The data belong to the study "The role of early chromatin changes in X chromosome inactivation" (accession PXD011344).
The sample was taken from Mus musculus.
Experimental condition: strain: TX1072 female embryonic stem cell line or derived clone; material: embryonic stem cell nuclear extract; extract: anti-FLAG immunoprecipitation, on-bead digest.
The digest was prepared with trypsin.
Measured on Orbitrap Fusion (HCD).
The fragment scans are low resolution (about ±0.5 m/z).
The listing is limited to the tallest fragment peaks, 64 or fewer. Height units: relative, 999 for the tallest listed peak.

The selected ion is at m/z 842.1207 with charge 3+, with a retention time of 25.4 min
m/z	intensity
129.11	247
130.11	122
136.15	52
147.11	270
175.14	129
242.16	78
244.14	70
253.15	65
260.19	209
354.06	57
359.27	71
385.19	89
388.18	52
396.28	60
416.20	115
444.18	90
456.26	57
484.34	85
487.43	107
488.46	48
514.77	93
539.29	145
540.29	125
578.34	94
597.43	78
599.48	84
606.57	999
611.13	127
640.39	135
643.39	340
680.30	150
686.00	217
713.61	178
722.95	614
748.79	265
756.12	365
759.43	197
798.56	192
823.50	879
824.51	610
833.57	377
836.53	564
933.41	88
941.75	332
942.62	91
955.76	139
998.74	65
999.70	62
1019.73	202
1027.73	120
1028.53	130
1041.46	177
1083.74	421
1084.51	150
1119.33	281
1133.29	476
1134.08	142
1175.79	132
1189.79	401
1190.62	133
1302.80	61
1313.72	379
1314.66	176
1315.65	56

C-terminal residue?
Lysine [K].

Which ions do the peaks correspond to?
147.11: y1 +K | 260.19: y2 +L | 359.27: y3 +V | 487.43: y4 +Q | 244.14: y4(2+) | 606.57: y10(2+) | 748.79: y13(2+) +IGD | 941.75: y16(2+) +QKE | 643.39: b5 | 1028.53: b8 +QKE | 514.77: b8(2+) | 1313.72: b11 +IGD | 955.76: b16(2+) | 1019.73: b17(2+) +Q | 680.30: b17(3+) | 1083.74: b18(2+) +Q | 722.95: b18(3+) | 1133.29: b19(2+) +V | 756.12: b19(3+) | 1189.79: b20(2+) +L | 129.11: y1-H2O | 1119.33: y19-H2O(2+) | 253.15: b2-NH3 | 836.53: precursor-H2O(3+) | 1314.66: b11 M+1

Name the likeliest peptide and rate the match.
1. LREEDQKEIGDLRAQQQQVLK, 0.99